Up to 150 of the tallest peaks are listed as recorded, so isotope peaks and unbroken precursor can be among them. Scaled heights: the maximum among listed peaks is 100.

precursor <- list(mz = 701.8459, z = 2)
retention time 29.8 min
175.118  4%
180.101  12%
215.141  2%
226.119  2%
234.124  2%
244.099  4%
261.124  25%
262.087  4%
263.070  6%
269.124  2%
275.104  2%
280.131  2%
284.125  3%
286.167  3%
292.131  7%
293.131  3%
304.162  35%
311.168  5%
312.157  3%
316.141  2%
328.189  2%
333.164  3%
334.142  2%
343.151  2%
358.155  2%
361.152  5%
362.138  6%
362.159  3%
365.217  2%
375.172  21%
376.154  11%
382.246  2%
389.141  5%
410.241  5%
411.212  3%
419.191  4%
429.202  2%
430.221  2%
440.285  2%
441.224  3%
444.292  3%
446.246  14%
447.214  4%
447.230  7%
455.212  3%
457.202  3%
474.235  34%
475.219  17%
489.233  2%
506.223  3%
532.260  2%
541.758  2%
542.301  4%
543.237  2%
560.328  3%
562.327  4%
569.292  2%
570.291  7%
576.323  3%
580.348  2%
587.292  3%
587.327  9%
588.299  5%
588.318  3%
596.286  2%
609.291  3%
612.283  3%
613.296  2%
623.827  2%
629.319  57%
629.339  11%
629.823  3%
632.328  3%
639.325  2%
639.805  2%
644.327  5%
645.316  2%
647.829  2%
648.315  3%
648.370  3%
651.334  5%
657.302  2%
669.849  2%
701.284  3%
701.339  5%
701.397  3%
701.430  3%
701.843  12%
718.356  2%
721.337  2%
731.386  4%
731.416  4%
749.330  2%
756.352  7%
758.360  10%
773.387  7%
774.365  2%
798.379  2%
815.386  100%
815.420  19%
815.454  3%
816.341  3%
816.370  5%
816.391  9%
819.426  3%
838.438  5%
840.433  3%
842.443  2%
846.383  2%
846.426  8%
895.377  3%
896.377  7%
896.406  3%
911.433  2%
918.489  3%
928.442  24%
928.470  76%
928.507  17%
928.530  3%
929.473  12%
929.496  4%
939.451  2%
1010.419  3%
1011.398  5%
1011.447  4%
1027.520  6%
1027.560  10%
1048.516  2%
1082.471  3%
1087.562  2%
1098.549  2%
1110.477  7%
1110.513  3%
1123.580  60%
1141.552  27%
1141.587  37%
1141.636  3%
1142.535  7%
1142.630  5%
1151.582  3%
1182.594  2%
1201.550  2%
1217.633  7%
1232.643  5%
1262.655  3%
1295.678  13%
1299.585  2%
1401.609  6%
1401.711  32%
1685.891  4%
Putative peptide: INGEKSEGAAAAER
Posterior probability: 45%
Ion assignments: [(175.118, "y(1)"), (304.162, "y(2)"), (429.202, "y(4)-17"), (541.758, "b(12)-17^2"), (542.301, "b(5)"), (570.291, "y(6)-18"), (588.318, "y(6)"), (629.319, "b(6)"), (645.316, "y(13)^2"), (701.843, "precursor^2"), (756.352, "y(8)-18"), (758.360, "b(7)"), (774.365, "y(8)"), (815.386, "b(8)"), (939.451, "b(10)-18")]

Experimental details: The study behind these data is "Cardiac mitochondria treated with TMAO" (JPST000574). The sample is from Mus musculus. Sample conditions: run type: fraction series; material: cardiac mitochondria; extract: SDS-PAGE in-gel tryptic digest. Digestion protease: trypsin. MS used: TripleTOF 5600.